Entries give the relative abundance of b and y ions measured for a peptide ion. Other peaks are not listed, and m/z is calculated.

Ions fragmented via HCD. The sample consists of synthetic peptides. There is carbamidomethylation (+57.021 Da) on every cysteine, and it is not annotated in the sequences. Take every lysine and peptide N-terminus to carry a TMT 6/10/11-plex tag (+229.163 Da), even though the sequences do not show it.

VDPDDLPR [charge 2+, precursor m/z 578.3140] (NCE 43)
175.119	57	y1
272.172	30	y2
329.239	27	b1
385.256	83	y3
444.266	100	b2
500.283	41	y4
541.318	3	b3
615.310	2	y5
656.345	17	b4
712.362	72	y6
771.372	54	b5
827.389	2	y7
884.456	3	b6

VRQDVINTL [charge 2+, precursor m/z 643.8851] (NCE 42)
132.102	3	y1
233.150	8	y2
329.239	4	b1
364.716	100	b4^2+
414.250	17	b5^2+
470.793	9	b6^2+
485.340	3	b2
527.814	21	b7^2+
578.338	2	b8^2+
728.425	22	b4
827.494	10	b5
940.578	4	b6
1054.621	4	b7

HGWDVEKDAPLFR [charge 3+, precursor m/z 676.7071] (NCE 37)
175.119	54	y1
322.187	4	y2
363.182	14	b4^2+
367.229	25	b1
424.251	8	b2
532.324	14	y4
538.327	9	y7^2+
602.848	4	y8^2+
603.361	100	y5
610.330	6	b3
652.382	30	y9^2+
655.867	4	b7^2+
709.896	7	y10^2+
713.380	70	b8^2+
718.388	8	y6
725.357	33	b4
748.899	24	b9^2+
797.425	10	b10^2+
802.935	6	y11^2+
824.425	6	b5
831.446	31	y12^2+
853.967	11	b11^2+
953.468	8	b6
1075.646	4	y7
1204.689	3	y8
1303.757	3	y9
1418.784	3	y10
1661.885	2	y12

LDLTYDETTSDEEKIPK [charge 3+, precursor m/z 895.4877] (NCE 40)
343.254	17	b1
376.276	20	y1
458.281	71	b2
472.339	11	y4^2+
473.328	100	y2
536.860	6	y5^2+
571.365	18	b3
586.413	10	y3
601.381	14	y6^2+
658.895	2	y7^2+
672.413	20	b4
702.411	3	y8^2+
752.935	2	y9^2+
803.459	2	y10^2+
835.476	8	b5
867.980	4	y11^2+
925.493	2	y12^2+
943.670	3	y4
950.503	30	b6
1050.025	8	b14^2+
1057.549	2	y14^2+
1072.713	1	y5
1079.546	10	b7
1106.567	2	b15^2+
1114.091	1	y15^2+
1180.594	5	b8
1201.756	2	y6
1281.641	2	b9
1316.783	1	y7
1403.815	2	y8
1483.700	5	b11
1504.862	1	y9
1612.743	2	b12
1741.785	2	b13

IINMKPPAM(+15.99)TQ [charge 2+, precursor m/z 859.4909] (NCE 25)
147.076	3	y1
248.124	4	y2
343.254	37	b1
456.338	25	b2
529.843	28	b5^2+
563.249	5	y5
570.381	12	b3
578.370	6	b6^2+
660.302	100	y6
662.415	31	b8^2+
701.422	15	b4
735.932	42	b9^2+
786.456	57	b10^2+
1017.560	12	y7
1058.680	76	b5
1148.600	4	y8
1262.643	12	y9
1323.822	4	b8
1375.728	13	y10